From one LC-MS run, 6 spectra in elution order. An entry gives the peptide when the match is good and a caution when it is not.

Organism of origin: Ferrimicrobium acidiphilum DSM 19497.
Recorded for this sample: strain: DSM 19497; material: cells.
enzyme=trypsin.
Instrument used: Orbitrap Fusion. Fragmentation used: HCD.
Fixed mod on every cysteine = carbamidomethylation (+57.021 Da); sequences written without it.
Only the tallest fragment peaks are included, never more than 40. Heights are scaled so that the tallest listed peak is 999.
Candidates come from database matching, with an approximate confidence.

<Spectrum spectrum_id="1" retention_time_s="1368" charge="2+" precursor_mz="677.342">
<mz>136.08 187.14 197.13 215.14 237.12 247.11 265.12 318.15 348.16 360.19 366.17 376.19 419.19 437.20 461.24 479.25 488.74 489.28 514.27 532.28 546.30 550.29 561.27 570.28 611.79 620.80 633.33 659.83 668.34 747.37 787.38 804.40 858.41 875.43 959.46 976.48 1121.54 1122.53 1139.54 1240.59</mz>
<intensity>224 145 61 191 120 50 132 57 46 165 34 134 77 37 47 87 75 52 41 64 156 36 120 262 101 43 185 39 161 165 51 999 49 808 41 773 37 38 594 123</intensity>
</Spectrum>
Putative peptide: ITYTAGNSGLGSGR (99%)
Modified residues: none
Bonds covered: 10 of 13
Order not shown by the fragments: G11-R14
Fragment ions:
* 804.40 = y9
* 875.43 = y10
* 976.48 = y11
* 1139.54 = y12
* 570.28 = y12^2
* 136.08 = imm(Y)
* 215.14 = b2
* 633.33 = y7
* 747.37 = y8
* 360.19 = b3-H2O
* 668.34 = prec-H2O^2
* 546.30 = y6
* 187.14 = a2
* 376.19 = y4
* 265.12 = internal TY
* 1240.59 = y13
* 561.27 = y12-H2O^2
* 237.12 = internal TY-CO
* 611.79 = y13-H2O^2
* 479.25 = b4
* 488.74 = y11^2
* 532.28 = b5-H2O
* 197.13 = b2-H2O
* 489.28 = y5
* 787.38 = y9-NH3
* 247.11 = internal TY-H2O
* 858.41 = y10-NH3
* 461.24 = b4-H2O
* 348.16 = internal TYT-H2O
* 620.80 = y13^2
* 959.46 = y11-NH3
* 1121.54 = y12-H2O
* 437.20 = internal TYTA
* 550.29 = b5
* 366.17 = internal TYT

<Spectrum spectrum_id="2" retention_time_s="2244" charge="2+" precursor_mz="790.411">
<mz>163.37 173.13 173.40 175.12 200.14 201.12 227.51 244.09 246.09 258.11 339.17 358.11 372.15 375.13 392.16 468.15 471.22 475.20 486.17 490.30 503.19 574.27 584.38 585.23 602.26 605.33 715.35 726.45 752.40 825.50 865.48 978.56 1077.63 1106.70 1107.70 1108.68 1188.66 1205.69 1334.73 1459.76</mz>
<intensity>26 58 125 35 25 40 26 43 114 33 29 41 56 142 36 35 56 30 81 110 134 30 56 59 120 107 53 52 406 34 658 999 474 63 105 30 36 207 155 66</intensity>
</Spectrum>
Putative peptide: MNEQVIIFDTTLR (99%)
Modified residues: none
Bonds covered: 9 of 12
Order not shown by the fragments: M1-N2, T10-L12
Fragment ions:
* 978.56 = y8
* 865.48 = y7
* 1077.63 = y9
* 752.40 = y6
* 1205.69 = y10
* 1334.73 = y11
* 375.13 = b3
* 503.19 = b4
* 602.26 = b5
* 246.09 = b2
* 490.30 = y4
* 605.33 = y5
* 486.17 = b4-NH3
* 585.23 = b5-NH3
* 471.22 = internal NEQV
* 372.15 = internal NEQ
* 715.35 = b6
* 244.09 = internal NE
* 358.11 = b3-NH3
* 1188.66 = y10-NH3
* 175.12 = y1
* 258.11 = internal EQ
* 475.20 = a4

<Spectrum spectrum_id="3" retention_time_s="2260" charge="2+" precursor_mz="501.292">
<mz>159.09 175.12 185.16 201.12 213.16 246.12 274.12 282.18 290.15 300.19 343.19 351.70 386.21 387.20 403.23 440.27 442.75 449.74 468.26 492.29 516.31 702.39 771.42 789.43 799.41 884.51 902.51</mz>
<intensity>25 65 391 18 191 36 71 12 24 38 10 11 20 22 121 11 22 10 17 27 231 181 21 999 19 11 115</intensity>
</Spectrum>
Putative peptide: VLSWIIDR (99%)
Modified residues: none
Bonds covered: 7 of 7
Order not shown by the fragments: none
Fragment ions:
* 789.43 = y6
* 185.16 = a2
* 516.31 = y4
* 213.16 = b2
* 702.39 = y5
* 403.23 = y3
* 902.51 = y7
* 274.12 = internal SW
* 175.12 = y1
* 300.19 = b3
* 246.12 = internal SW-CO
* 492.29 = prec-H2O^2
* 159.09 = imm(W)
* 290.15 = y2
* 442.75 = y7-H2O^2
* 387.20 = internal LSW
* 771.42 = y6-H2O
* 386.21 = y3-NH3
* 201.12 = internal LS
* 468.26 = b4-H2O
* 282.18 = b3-H2O
* 351.70 = y5^2
* 884.51 = y7-H2O
* 343.19 = y5-NH3^2

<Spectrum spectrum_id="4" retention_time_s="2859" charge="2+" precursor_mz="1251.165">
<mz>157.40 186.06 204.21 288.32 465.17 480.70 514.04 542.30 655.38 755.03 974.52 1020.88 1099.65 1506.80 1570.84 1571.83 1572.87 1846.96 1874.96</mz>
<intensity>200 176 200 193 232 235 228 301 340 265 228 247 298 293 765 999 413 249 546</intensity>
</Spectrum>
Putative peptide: IWELLFEPVNANTLGLM[Oxidation]AQAVR (60%); or something unlisted (40%)
Fragment ions:
* 1571.83 = y15 M+1
* 1570.84 = y15
* 655.38 = b5
* 542.30 = b4
* 1846.96 = y17

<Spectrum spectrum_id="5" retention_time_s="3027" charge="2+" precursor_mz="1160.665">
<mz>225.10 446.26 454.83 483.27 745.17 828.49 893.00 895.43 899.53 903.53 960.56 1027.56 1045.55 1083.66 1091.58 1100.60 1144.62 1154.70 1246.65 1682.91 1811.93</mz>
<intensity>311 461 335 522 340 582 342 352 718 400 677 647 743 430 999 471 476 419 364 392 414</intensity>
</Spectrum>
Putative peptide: IGILIEGADNGLAAIAPALTAISR (60%); or something unlisted (40%)
Fragment ions:
* 899.53 = y9
* 828.49 = y8
* 446.26 = y4
* 1083.66 = y11
* 1154.70 = y12

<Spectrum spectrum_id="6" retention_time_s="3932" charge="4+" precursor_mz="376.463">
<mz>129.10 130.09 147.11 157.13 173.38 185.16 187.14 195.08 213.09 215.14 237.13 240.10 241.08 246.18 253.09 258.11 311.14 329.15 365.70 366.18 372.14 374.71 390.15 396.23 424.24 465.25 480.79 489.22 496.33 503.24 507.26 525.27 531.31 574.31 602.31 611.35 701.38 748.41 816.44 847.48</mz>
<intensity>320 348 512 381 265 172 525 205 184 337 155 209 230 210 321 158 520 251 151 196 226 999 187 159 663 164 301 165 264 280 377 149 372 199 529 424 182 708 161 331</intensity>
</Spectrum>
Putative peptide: QEALTLVHDHLVK (99%)
Modified residues: none
Bonds covered: 10 of 12
Order not shown by the fragments: Q1-E2, H10-L11
Fragment ions:
* 374.71 = y6^2
* 748.41 = y6
* 424.24 = y7^2
* 187.14 = internal LT-CO
* 311.14 = b3-H2O
* 147.11 = y1
* 611.35 = y5
* 531.31 = y9^2
* 130.09 = y1-NH3
* 215.14 = internal LT
* 847.48 = y7
* 253.09 = internal HD
* 129.10 = y1-H2O
* 480.79 = y8^2
* 503.24 = internal HDHL
* 496.33 = y4
* 329.15 = b3
* 241.08 = b2-NH3
* 246.18 = y2
* 240.10 = b2-H2O
* 366.18 = internal DHL
* 390.15 = internal HDH
* 489.22 = internal VHDH
* 465.25 = internal LVHD
* 258.11 = b2
* 237.13 = internal VH
* 365.70 = y6-H2O^2
* 525.27 = b5-H2O